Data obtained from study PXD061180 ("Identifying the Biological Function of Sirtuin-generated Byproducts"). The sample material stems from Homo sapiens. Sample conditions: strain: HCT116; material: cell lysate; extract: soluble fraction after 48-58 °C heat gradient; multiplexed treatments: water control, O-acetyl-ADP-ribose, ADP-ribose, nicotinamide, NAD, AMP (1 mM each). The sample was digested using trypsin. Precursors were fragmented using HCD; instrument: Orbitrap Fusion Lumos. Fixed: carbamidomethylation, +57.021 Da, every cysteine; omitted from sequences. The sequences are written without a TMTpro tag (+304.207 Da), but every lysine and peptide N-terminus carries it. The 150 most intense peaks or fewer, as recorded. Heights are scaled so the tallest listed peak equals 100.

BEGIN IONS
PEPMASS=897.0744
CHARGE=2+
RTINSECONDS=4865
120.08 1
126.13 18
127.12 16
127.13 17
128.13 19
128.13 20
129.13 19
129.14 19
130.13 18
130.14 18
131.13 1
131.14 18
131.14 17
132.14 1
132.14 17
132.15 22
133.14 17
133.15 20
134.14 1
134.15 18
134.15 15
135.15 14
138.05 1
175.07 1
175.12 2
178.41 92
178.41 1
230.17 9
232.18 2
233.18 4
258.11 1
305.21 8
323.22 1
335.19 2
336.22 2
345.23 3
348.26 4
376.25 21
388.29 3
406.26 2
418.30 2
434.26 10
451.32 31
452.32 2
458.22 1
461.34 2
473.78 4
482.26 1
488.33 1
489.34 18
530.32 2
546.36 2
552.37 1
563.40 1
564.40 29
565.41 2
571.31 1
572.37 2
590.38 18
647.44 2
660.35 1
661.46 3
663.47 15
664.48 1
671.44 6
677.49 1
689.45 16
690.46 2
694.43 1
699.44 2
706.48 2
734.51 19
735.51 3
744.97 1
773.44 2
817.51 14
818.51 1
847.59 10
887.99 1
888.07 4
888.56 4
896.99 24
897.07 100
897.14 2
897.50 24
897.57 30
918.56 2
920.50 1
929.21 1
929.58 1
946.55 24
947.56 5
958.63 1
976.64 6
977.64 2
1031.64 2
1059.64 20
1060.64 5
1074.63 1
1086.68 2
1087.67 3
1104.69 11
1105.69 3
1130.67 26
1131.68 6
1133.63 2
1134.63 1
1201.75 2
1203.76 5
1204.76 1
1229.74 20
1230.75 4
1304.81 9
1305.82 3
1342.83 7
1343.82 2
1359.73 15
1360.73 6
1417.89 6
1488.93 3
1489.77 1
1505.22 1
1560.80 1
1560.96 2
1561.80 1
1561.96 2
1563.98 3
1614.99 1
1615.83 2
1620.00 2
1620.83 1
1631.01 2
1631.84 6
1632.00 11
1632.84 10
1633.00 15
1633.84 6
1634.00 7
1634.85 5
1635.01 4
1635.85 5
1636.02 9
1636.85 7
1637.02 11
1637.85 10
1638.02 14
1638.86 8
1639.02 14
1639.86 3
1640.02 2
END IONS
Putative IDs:
1. AITVQEIAVLK, probability 99%
Formula: C70[13C]14H147N15[15N]4O22 | Precursor error: +1.3 ppm | From protein: Pseudouridylate synthase 7 homolog (PUS7, Q96PZ0) | Residues: 297-307 | Observed mass: 1792.134 Da | Order taken from the database: none
Peak annotations: 897.07 (precursor(2+)); 451.32 (y1); 897.57 (precursor(2+) iso1); 564.40 (y2); 1130.67 (b8); 946.55 (b6); 132.15 (reporter); 376.25 (b1); 1229.74 (b9); 1059.64 (b7); 128.13 (reporter); 133.15 (reporter); 129.13 (reporter); 128.13 (reporter); 129.14 (reporter); 734.51 (y4); 489.34 (b2); 134.15 (reporter); 126.13 (reporter); 130.14 (reporter); 590.38 (b3); 130.13 (reporter); 131.14 (reporter); 127.13 (reporter); 132.14 (reporter); 131.14 (reporter); 133.14 (reporter); 127.12 (reporter); 689.45 (b4); 134.15 (reporter); 663.47 (y3); 817.51 (b5); 135.15 (reporter); 1104.69 (y7); 847.59 (y5); 1304.81 (y9); 305.21 (cleaved tag); 1342.83 (b10); 976.64 (y6); 1131.68 (b8 iso1); 1417.89 (y10); 671.44 (b4-H2O); 1060.64 (b7 iso1); 1203.76 (y8); 947.56 (b6 iso1); 888.07 (precursor-H2O(2+)); 1230.75 (b9 iso1); 888.56 (precursor-H2O(2+) iso1); 348.26 (a1); 1305.82 (y9 iso1); 661.46 (a4); 1087.67 (y7-NH3); 1105.69 (y7 iso1); 735.51 (y4 iso1); 461.34 (a2); 572.37 (b3-H2O); 1031.64 (a7); 452.32 (y1 iso1); 565.41 (y2 iso1); 977.64 (y6 iso1); 690.46 (b4 iso1); 1343.82 (b10 iso1); 918.56 (a6); 1086.68 (y7-H2O); 1201.75 (a9); 664.48 (y3 iso1); 132.14 (reporter); 458.22 (internal TVQE); 818.51 (b5 iso1); 958.63 (y6-H2O); 1204.76 (y8 iso1); 258.11 (internal QE); 131.13 (reporter); 134.14 (reporter)